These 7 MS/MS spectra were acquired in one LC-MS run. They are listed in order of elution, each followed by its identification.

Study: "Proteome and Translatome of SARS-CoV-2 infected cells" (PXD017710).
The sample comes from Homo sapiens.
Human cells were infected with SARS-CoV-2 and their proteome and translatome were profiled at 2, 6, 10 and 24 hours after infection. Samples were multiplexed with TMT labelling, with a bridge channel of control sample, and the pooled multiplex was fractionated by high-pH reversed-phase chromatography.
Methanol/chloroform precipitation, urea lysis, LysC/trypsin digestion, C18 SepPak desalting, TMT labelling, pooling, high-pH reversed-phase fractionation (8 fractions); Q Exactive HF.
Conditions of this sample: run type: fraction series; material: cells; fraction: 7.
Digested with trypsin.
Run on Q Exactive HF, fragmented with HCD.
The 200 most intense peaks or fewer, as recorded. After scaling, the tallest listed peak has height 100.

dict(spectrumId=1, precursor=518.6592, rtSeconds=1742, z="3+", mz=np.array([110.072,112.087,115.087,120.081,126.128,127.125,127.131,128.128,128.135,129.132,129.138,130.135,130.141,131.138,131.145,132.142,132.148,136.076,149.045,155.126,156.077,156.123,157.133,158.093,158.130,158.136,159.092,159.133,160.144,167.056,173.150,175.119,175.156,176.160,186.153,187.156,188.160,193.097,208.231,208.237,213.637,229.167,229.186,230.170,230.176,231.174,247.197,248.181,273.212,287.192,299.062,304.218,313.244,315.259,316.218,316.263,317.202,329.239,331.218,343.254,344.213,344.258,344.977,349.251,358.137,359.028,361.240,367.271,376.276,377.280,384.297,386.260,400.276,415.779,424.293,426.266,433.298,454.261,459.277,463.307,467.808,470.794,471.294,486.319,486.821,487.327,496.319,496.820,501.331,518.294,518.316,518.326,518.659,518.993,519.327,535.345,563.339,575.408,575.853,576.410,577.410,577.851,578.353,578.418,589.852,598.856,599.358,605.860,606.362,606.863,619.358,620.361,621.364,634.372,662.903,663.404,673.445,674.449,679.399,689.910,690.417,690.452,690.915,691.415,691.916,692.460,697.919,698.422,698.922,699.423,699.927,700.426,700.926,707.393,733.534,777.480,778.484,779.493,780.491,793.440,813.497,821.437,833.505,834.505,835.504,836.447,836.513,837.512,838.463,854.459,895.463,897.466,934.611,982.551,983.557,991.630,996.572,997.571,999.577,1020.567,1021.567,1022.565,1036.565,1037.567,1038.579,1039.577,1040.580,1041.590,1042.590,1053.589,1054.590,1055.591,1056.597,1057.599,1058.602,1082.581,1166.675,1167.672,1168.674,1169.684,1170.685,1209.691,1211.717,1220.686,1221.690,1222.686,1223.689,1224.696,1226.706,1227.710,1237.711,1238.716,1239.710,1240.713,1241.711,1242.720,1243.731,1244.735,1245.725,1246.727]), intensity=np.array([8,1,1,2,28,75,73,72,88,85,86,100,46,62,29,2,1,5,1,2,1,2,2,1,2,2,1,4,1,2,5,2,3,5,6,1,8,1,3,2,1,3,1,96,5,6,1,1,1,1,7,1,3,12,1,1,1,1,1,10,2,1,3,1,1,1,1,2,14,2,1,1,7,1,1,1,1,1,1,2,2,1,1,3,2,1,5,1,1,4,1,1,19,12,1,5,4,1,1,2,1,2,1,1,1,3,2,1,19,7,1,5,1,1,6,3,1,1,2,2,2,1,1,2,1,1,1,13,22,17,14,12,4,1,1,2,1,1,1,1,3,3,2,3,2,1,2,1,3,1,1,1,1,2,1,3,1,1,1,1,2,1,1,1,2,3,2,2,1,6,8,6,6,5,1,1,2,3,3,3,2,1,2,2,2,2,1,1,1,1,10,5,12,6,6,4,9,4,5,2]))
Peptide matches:
* (tmt)-IGYGSNK(tmt)K(tmt) (secure, 99%)
Modifications: a TMT 6/10/11-plex tag on the N-terminus, a TMT 6/10/11-plex tag on K7 and a TMT 6/10/11-plex tag on K8 | Chemical formula: C62[13C]12H123N14[15N]3O18 | Explained intensity: 71% | Taxon: Homo sapiens | Observed mass: 1552.956 Da
Peak assignments:
ion	m/z
y1+	376.276
y2+	733.534
y2++	367.271
y3++	424.293
y4+	934.611
y4++	467.808
y5+	991.630
y5++	496.319
y5+++	331.218
y6++	577.851
y7+	1211.717
y7++	606.362
b1+	343.254
b2+	400.276
b3+	563.339
b4+	620.361
b5+	707.393
b6+	821.437
b7++	589.852
y3-NH3++	415.779
a1+	315.259
a3+	535.345
a5+	679.399
a6+	793.440
precursor+++	518.659
precursor++	777.480
immonium Y	136.076
whole tag	230.170
tag reporter	126.128
tag reporter	127.125
tag reporter	127.131
tag reporter	128.128
tag reporter	128.135
tag reporter	129.132
tag reporter	129.138
tag reporter	130.135
tag reporter	130.141
tag reporter	131.138
tag reporter	131.145
tag reporter iso1	132.142
tag reporter iso1	132.148
whole tag iso1	231.174
a1+ iso1	316.263
b1+ iso1	344.258
y1+ iso1	377.280
y5++ iso1	496.820
precursor+++ iso1	518.993
precursor+++ iso2	519.327
y6++ iso1	578.353
y7++ iso1	606.863
b4+ iso1	621.364

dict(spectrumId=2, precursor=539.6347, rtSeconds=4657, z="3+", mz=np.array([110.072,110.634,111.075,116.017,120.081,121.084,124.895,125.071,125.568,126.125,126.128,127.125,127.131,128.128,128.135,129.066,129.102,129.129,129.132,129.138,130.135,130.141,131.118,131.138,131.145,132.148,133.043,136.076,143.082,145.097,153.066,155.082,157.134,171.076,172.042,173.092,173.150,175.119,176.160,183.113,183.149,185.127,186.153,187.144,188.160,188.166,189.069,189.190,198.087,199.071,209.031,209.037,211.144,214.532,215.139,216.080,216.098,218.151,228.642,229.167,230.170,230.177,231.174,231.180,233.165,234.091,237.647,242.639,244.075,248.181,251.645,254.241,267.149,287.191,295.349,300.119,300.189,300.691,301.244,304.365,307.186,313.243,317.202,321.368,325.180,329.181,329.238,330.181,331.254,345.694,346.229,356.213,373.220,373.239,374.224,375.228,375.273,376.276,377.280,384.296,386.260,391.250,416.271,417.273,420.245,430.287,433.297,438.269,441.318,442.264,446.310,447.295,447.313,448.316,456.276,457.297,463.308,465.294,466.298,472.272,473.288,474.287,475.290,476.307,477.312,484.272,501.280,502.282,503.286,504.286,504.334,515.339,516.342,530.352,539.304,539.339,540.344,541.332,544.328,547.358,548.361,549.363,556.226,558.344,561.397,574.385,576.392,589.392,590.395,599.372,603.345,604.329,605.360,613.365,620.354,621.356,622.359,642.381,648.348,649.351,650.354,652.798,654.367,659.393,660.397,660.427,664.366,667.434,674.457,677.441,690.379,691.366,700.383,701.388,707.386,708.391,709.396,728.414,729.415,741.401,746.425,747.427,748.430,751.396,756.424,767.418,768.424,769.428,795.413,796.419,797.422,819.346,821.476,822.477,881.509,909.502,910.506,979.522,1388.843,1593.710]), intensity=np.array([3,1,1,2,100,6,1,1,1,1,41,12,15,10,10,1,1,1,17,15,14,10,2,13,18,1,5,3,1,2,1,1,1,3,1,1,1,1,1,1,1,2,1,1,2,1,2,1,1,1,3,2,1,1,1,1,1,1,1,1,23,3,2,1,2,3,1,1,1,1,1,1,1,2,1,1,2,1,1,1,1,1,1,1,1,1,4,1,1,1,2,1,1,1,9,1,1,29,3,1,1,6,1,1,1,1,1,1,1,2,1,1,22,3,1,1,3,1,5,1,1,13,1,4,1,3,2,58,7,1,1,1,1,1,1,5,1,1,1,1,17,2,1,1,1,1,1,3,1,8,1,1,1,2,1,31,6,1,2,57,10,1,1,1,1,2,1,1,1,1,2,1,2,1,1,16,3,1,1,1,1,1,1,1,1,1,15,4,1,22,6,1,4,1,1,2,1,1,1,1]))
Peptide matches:
* (tmt)-GSQFFIC(cam)TAK(tmt) (secure, 99%)
Modifications: a TMT 6/10/11-plex tag on the N-terminus, carbamidomethylation on C7 and a TMT 6/10/11-plex tag on K10 | Chemical formula: C68[13C]8H119N15[15N]2O19S | Explained intensity: 81% | Observed mass: 1615.882 Da
Peak assignments:
ion	m/z
y1+	376.276
y2+	447.313
y3+	548.361
y4+	708.391
y5+	821.476
b1+	287.191
b2+	374.224
b3+	502.282
b4+	649.351
b5+	796.419
b6+	909.502
y2-NH3+	430.287
y3-H2O+	530.352
y4-H2O+	690.379
y4-NH3+	691.366
y4-H2O++	345.694
b2-H2O+	356.213
b3-H2O+	484.272
a2+	346.229
a3+	474.287
a4+	621.356
a5+	768.424
a6+	881.509
internal TA-CO	145.097
internal TA-H2O	155.082
internal TA	173.092
internal SQ-H2O	198.087
internal SQ	216.098
immonium F	120.081
immonium C(cam)	133.043
whole tag	230.170
tag reporter	126.125
tag reporter	126.128
tag reporter	127.125
tag reporter	127.131
tag reporter	128.128
tag reporter	128.135
tag reporter	129.129
tag reporter	129.132
tag reporter	129.138
tag reporter	130.135
tag reporter	130.141
tag reporter	131.138
tag reporter	131.145
immonium F iso1	121.084
tag reporter iso1	132.148
whole tag iso1	231.174
b2+ iso1	375.228
y1+ iso1	377.280
y2+ iso1	448.316
a3+ iso1	475.290
b3+ iso1	503.286
b3+ iso2	504.286
y3+ iso1	549.363
a4+ iso1	622.359
b4+ iso1	650.354
y4+ iso1	709.396
a5+ iso1	769.428
b5+ iso1	797.422
y5+ iso1	822.477
b6+ iso1	910.506

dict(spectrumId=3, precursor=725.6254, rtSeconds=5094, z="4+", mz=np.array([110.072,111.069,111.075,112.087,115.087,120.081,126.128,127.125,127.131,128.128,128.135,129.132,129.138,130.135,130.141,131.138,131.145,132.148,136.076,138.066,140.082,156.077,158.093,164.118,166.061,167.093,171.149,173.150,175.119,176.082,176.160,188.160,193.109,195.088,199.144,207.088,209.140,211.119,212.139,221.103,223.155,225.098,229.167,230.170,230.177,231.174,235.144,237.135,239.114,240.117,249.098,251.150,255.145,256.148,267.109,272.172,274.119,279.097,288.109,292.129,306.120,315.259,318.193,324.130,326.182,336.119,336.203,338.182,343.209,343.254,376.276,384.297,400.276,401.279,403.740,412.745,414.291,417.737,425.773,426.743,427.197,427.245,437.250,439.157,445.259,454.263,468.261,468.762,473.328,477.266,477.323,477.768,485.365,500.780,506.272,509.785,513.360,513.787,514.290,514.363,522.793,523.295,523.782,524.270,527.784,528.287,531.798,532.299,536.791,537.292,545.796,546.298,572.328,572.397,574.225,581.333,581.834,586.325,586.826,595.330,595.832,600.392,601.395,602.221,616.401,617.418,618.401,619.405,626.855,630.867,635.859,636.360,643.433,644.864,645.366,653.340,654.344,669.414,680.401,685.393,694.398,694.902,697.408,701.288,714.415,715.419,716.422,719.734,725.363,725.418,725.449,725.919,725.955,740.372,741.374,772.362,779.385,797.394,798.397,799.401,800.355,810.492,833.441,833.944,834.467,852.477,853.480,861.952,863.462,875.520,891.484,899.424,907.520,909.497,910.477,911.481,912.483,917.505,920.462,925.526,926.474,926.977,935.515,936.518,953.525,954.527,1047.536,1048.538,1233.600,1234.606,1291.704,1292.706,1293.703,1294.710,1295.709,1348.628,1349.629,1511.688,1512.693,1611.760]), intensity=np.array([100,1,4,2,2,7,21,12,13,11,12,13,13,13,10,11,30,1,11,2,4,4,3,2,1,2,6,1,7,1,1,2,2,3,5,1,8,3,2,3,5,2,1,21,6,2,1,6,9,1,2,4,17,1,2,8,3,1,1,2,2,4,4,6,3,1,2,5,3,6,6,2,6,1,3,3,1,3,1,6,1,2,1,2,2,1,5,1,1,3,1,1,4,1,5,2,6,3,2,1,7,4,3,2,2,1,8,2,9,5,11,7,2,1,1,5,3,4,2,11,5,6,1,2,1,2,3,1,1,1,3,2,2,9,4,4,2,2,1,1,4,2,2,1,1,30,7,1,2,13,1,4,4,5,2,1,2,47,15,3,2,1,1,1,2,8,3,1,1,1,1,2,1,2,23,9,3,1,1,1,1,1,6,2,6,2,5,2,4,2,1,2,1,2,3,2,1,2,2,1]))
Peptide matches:
* (tmt)-LGISN(deam)HTHVVVYDGEHLGSFYAPR selected as M+1 (probable, 90%)
Modifications: a TMT 6/10/11-plex tag on the N-terminus and deamidation on N5 | Chemical formula: C129[13C]4H197N34[15N]O38 | Explained intensity: 81% | Taxon: Homo sapiens | Observed mass: 2898.472 Da (M+1 peak)
Peak assignments:
ion	m/z
y1+	175.119
y2+	272.172
y3+	343.209
y4+	506.272
y5+	653.340
y6+	740.372
y7+	797.394
y8+	910.477
y9+	1047.536
y9++	524.270
y11+	1233.600
y12+	1348.628
y13+	1511.688
b1+	343.254
b2+	400.276
b3+	513.360
b4+	600.392
b5+	715.419
b6+	852.477
b6++	426.743
b7+	953.525
b7++	477.266
b8++	545.796
b9++	595.330
b10++	644.864
b11++	694.398
b13++	833.441
b14++	861.952
b15++	926.474
y1-NH3+	158.093
y2-NH3+	255.145
y3-NH3+	326.182
y7-H2O+	779.385
b5-H2O+	697.408
b6-H2O+	834.467
b6-H2O++	417.737
b7-H2O+	935.515
b7-H2O++	468.261
b8-H2O++	536.791
b9-H2O++	586.325
b10-H2O++	635.859
b11-H2O++	685.393
a1+	315.259
a3+	485.365
a4+	572.397
a7+	925.526
internal VV-CO	171.149
internal VV	199.144
internal HV-CO	209.140
internal HT-CO	211.119
internal HT-H2O	221.103
internal HL-CO	223.155
internal HV	237.135
internal HT	239.114
internal EH-H2O	249.098
internal HL	251.150
internal EH	267.109
internal GSF-H2O	274.119
internal YD	279.097
internal GSF	292.129
internal GEH-H2O	306.120
internal GEH	324.130
internal YDG	336.119
internal HVV	336.203
internal THV	338.182
internal THVV	437.250
internal DGEH	439.157
immonium H	110.072
immonium R-NH3	112.087
immonium F	120.081
immonium Y	136.076
whole tag	230.170
tag reporter	126.128
tag reporter	127.125
tag reporter	127.131
tag reporter	128.128
tag reporter	128.135
tag reporter	129.132
tag reporter	129.138
tag reporter	130.135
tag reporter	130.141
tag reporter	131.138
tag reporter	131.145
immonium H iso1	111.075
tag reporter iso1	132.148
whole tag iso1	231.174
internal HT iso1	240.117
y2-NH3+ iso1	256.148
b2+ iso1	401.279
b6++ iso1	427.245
b7-H2O++ iso1	468.762
b7++ iso1	477.768
b3+ iso1	514.363
b8-H2O++ iso1	537.292
b8++ iso1	546.298
b9-H2O++ iso1	586.826
b9++ iso1	595.832
b4+ iso1	601.395
b10-H2O++ iso1	636.360
b10++ iso1	645.366
y5+ iso1	654.344
b11++ iso1	694.902
b5+ iso1	716.422
y6+ iso1	741.374
y7+ iso1	798.397
y7+ iso2	799.401
b13++ iso1	833.944
b6+ iso1	853.480
y8+ iso1	911.481
y8+ iso2	912.483
b15++ iso1	926.977
b7-H2O+ iso1	936.518
b7+ iso1	954.527
y9+ iso1	1048.538
y11+ iso1	1234.606
y12+ iso1	1349.629
y13+ iso1	1512.693

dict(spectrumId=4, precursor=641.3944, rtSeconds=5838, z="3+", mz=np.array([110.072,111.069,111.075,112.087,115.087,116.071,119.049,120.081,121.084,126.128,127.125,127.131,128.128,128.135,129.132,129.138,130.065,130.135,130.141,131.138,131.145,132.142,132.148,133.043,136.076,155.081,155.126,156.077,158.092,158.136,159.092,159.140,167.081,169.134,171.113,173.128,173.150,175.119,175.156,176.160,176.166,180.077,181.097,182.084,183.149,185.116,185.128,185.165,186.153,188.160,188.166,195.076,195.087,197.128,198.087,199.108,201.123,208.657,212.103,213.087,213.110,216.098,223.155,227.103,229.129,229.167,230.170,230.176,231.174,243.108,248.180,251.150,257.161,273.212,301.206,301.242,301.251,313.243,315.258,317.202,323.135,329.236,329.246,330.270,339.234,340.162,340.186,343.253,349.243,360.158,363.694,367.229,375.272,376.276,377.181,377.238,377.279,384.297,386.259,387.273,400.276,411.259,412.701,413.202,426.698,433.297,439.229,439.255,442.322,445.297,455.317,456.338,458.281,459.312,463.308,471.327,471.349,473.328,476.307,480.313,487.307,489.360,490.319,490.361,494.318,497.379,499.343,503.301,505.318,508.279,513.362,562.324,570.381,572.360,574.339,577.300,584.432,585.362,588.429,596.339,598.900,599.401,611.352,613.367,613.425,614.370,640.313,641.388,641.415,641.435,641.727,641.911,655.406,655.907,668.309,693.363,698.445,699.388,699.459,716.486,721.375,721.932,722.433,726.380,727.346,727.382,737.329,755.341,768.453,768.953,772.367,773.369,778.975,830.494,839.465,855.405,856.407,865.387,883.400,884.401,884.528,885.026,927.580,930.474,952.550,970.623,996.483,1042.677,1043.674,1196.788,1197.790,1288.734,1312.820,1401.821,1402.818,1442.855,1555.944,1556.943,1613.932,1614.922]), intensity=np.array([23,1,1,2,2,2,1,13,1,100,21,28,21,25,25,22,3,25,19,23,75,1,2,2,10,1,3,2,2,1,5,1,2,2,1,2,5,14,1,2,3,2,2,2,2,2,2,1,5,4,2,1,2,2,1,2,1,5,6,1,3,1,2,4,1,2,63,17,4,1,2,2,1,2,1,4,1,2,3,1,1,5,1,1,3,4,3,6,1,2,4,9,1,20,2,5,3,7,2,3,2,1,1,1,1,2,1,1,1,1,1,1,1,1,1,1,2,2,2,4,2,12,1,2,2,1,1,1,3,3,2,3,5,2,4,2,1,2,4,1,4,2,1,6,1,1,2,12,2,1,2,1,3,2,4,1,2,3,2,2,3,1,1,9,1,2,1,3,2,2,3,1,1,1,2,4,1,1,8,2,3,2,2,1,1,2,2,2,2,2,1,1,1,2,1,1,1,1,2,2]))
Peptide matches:
* (tmt)-HLMDLLK(tmt)PELVR (secure, 99%)
Modifications: a TMT 6/10/11-plex tag on the N-terminus and a TMT 6/10/11-plex tag on K7 | Chemical formula: C82[13C]8H154N20[15N]2O21S | Explained intensity: 60% | Taxon: Homo sapiens | Observed mass: 1921.161 Da
Peak assignments:
ion	m/z
y1+	175.119
y3+	387.273
y5+	613.367
y6+	970.623
y8+	1196.788
y8++	598.900
y10+	1442.855
y10++	721.932
y11+	1555.944
b1+	367.229
b2+	480.313
b3+	611.352
b4+	726.380
b4++	363.694
b5+	839.465
b6+	952.550
b7++	655.406
b9++	768.453
y1-NH3+	158.092
y2-NH3+	257.161
y5-NH3+	596.339
a1+	339.234
internal PEL	340.186
internal LMD	360.158
internal PELV	439.255
internal LLK(tmt)	584.432
internal DLLK(tmt)	699.459
immonium H	110.072
immonium R-NH3	112.087
whole tag	230.170
tag reporter	126.128
tag reporter	127.125
tag reporter	127.131
tag reporter	128.128
tag reporter	128.135
tag reporter	129.132
tag reporter	129.138
tag reporter	130.135
tag reporter	130.141
tag reporter	131.138
tag reporter	131.145
immonium H iso1	111.075
tag reporter iso1	132.142
tag reporter iso1	132.148
whole tag iso1	231.174
y8++ iso1	599.401
y5+ iso1	614.370
b7++ iso1	655.907
y10++ iso1	722.433
b4+ iso1	727.382
b9++ iso1	768.953
y8+ iso1	1197.790
y11+ iso1	1556.943

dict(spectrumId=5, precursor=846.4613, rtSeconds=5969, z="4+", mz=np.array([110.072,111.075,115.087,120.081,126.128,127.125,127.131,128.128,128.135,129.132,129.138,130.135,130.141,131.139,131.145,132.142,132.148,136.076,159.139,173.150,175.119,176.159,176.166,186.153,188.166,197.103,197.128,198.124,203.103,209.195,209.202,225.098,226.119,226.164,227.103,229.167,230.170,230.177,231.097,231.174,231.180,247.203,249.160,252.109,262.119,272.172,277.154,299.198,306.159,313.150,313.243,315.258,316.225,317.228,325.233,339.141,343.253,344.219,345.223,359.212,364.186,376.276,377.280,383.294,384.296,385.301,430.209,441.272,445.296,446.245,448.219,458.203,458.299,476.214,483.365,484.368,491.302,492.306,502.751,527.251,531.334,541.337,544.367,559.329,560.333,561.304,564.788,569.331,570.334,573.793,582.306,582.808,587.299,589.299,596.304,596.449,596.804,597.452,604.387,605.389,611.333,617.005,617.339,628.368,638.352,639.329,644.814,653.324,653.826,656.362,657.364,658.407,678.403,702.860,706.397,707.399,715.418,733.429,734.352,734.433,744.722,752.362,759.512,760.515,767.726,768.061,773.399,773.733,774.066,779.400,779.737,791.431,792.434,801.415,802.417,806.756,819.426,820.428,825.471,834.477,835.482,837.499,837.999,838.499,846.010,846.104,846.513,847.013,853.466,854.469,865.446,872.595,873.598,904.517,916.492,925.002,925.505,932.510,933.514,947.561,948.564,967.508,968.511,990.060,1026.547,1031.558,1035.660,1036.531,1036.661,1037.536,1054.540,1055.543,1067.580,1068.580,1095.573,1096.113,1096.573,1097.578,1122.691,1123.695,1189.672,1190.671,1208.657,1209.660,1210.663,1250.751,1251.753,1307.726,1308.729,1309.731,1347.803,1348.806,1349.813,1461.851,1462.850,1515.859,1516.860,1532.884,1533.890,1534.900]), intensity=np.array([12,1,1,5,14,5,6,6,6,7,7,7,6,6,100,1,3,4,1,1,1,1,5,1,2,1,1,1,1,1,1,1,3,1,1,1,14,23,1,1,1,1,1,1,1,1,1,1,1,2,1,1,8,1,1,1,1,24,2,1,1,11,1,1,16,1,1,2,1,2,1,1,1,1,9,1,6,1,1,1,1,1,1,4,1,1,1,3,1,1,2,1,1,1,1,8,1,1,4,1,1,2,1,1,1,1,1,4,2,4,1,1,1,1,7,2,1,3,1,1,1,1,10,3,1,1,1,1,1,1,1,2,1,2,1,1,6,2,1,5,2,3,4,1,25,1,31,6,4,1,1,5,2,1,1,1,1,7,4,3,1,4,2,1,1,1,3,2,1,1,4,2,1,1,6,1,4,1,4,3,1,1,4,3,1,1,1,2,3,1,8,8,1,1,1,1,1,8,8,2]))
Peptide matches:
* (tmt)-ESIFFNSHNVSK(tmt)PESSSVLTELDK(tmt) selected as M+1 (secure, 99%)
Modifications: a TMT 6/10/11-plex tag on the N-terminus, a TMT 6/10/11-plex tag on K12 and a TMT 6/10/11-plex tag on K24 | Chemical formula: C142[13C]12H244N33[15N]3O48 | Explained intensity: 46% | Taxon: Homo sapiens | Observed mass: 3381.816 Da (M+1 peak)
Peak assignments:
ion	m/z
y1+	376.276
y2+	491.302
y3+	604.387
y4+	733.429
y5+	834.477
y6+	947.561
y10+	1307.726
y16++	1096.113
b1+	359.212
b2+	446.245
b3+	559.329
b4+	706.397
b5+	853.466
b6+	967.508
b7+	1054.540
b8++	596.304
b9++	653.324
b10++	702.860
b12++	925.002
b12+++	617.005
b17+++	779.400
y4-H2O+	715.418
b7-H2O+	1036.531
b8-H2O++	587.299
b9-NH3++	644.814
b12-NH3++	916.492
a3+	531.334
a4+	678.403
a5+	825.471
a7+	1026.547
internal NSH	339.141
internal VSK(tmt)	544.367
internal NVSK(tmt)	658.407
immonium H	110.072
immonium F	120.081
whole tag	230.170
tag reporter	126.128
tag reporter	127.125
tag reporter	127.131
tag reporter	128.128
tag reporter	128.135
tag reporter	129.132
tag reporter	129.138
tag reporter	130.135
tag reporter	130.141
tag reporter	131.139
tag reporter	131.145
immonium H iso1	111.075
tag reporter iso1	132.142
tag reporter iso1	132.148
whole tag iso1	231.174
y1+ iso1	377.280
y2+ iso1	492.306
b3+ iso1	560.333
b8++ iso1	596.804
y3+ iso1	605.389
b12+++ iso1	617.339
b9++ iso1	653.826
b4+ iso1	707.399
y4+ iso1	734.433
b17+++ iso1	779.737
y5+ iso1	835.482
b5+ iso1	854.469
b12++ iso1	925.505
y6+ iso1	948.564
b6+ iso1	968.511
b7-H2O+ iso1	1037.536
b7+ iso1	1055.543
y10+ iso1	1308.729
y10+ iso2	1309.731

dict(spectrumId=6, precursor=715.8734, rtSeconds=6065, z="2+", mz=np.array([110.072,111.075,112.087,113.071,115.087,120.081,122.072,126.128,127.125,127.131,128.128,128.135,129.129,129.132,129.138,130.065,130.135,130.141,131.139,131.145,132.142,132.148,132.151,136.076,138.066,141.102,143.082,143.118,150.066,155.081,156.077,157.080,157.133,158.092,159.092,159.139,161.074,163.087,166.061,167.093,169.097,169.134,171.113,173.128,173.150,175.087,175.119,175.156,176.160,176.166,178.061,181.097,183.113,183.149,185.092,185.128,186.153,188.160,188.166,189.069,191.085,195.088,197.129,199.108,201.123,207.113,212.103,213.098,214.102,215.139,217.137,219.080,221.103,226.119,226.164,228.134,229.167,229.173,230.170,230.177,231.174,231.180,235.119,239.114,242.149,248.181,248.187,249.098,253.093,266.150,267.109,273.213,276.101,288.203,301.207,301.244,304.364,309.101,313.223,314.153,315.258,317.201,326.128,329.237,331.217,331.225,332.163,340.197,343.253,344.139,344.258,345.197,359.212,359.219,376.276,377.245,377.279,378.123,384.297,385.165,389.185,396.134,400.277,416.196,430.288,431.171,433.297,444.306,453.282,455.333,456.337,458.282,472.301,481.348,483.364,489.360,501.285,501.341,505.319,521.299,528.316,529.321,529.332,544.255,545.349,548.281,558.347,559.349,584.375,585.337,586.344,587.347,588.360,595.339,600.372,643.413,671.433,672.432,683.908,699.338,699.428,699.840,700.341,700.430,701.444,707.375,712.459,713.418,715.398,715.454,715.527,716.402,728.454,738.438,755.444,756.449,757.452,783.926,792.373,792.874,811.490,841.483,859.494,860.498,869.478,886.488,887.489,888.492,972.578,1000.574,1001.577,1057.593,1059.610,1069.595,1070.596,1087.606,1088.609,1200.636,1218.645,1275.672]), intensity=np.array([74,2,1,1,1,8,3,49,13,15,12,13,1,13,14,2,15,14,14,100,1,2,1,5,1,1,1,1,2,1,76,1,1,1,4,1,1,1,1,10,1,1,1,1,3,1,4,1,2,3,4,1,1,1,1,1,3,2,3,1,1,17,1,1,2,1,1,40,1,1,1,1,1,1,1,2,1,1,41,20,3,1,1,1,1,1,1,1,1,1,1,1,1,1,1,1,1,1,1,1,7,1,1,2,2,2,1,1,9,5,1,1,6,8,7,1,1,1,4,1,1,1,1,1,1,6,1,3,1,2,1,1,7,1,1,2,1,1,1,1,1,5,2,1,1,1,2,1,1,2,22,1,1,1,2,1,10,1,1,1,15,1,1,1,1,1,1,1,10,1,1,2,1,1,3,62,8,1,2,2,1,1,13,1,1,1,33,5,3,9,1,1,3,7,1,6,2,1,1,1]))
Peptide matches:
* (tmt)-ELGGLGMLSMGH (secure, 99%)
Modifications: a TMT 6/10/11-plex tag on the N-terminus | Chemical formula: C58[13C]4H104N15[15N]O18S2 | Explained intensity: 78% | Taxon: Homo sapiens | Observed mass: 1429.732 Da
Peak assignments:
ion	m/z
y1+	156.077
y2+	213.098
y3+	344.139
y4+	431.171
y5+	544.255
b1+	359.212
b2+	472.301
b3+	529.321
b4+	586.344
b5+	699.428
b6+	756.449
b7+	887.489
b8+	1000.574
b9+	1087.606
b10+	1218.645
b11+	1275.672
y1-H2O+	138.066
y2-H2O+	195.088
y3-H2O+	326.128
b6-H2O+	738.438
b7-H2O+	869.478
b9-H2O+	1069.595
b10-H2O+	1200.636
a1+	331.217
a2+	444.306
a4+	558.347
a5+	671.433
a6+	728.454
a7+	859.494
a8+	972.578
a9+	1059.610
internal LG-CO	143.118
internal GM-CO	161.074
internal LG	171.113
internal LS-CO	173.128
internal LS-H2O	183.113
internal GM	189.069
internal SM-CO	191.085
internal LS	201.123
internal SM	219.080
internal LGG	228.134
internal SMG	276.101
internal MLS-H2O	314.153
internal MLS	332.163
internal GMLS	389.185
immonium H	110.072
whole tag	230.170
tag reporter	126.128
tag reporter	127.125
tag reporter	127.131
tag reporter	128.128
tag reporter	128.135
tag reporter	129.129
tag reporter	129.132
tag reporter	129.138
tag reporter	130.135
tag reporter	130.141
tag reporter	131.139
tag reporter	131.145
immonium H iso1	111.075
tag reporter iso1	132.142
tag reporter iso1	132.148
y1+ iso1	157.080
y2+ iso1	214.102
whole tag iso1	231.174
a4+ iso1	559.349
b4+ iso1	587.347
a5+ iso1	672.432
b5+ iso1	700.430
b6+ iso1	757.452
a7+ iso1	860.498
b7+ iso1	888.492
b8+ iso1	1001.577
b9-H2O+ iso1	1070.596
b9+ iso1	1088.609

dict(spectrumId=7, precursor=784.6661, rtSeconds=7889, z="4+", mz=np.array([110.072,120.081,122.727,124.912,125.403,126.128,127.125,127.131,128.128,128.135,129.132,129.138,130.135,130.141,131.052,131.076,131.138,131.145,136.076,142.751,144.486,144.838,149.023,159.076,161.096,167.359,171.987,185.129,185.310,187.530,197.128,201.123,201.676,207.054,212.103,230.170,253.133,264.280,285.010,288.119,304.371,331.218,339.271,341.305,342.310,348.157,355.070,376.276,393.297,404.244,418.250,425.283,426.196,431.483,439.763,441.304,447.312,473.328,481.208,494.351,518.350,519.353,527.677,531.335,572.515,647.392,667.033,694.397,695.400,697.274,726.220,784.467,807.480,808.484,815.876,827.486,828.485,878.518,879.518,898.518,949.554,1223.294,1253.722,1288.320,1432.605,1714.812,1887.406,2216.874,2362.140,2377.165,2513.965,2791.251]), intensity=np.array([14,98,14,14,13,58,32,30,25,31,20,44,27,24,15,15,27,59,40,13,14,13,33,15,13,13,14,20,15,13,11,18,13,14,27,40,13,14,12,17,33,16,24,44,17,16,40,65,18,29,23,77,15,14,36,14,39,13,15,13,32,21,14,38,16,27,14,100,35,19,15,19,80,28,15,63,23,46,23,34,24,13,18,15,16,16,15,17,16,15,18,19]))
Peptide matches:
* (tmt)-TSLYLAASASAEFFADIALAPM(ox)EAAK(tmt) selected as M+2 (probable, 90%)
Modifications: a TMT 6/10/11-plex tag on the N-terminus, oxidation on M22 and a TMT 6/10/11-plex tag on K26 | Chemical formula: C137[13C]8H227N29[15N]2O43S | Explained intensity: 55% | Taxon: Homo sapiens | Observed mass: 3134.635 Da (M+2 peak)
Peak assignments:
ion	m/z
y1+	376.276
y2+	447.312
y3+	518.350
y4+	647.392
b1+	331.218
b2+	418.250
b3+	531.335
b4+	694.397
b5+	807.480
b6+	878.518
b7+	949.554
y6-CH4SO+	827.486
y7-CH4SO+	898.518
internal SAE	288.119
internal AEF	348.157
internal FFAD	481.208
immonium F	120.081
immonium Y	136.076
whole tag	230.170
tag reporter	126.128
tag reporter	127.125
tag reporter	127.131
tag reporter	128.128
tag reporter	128.135
tag reporter	129.132
tag reporter	129.138
tag reporter	130.135
tag reporter	130.141
tag reporter	131.138
tag reporter	131.145
y3+ iso1	519.353
b4+ iso1	695.400
b5+ iso1	808.484
y6-CH4SO+ iso1	828.485
b6+ iso1	879.518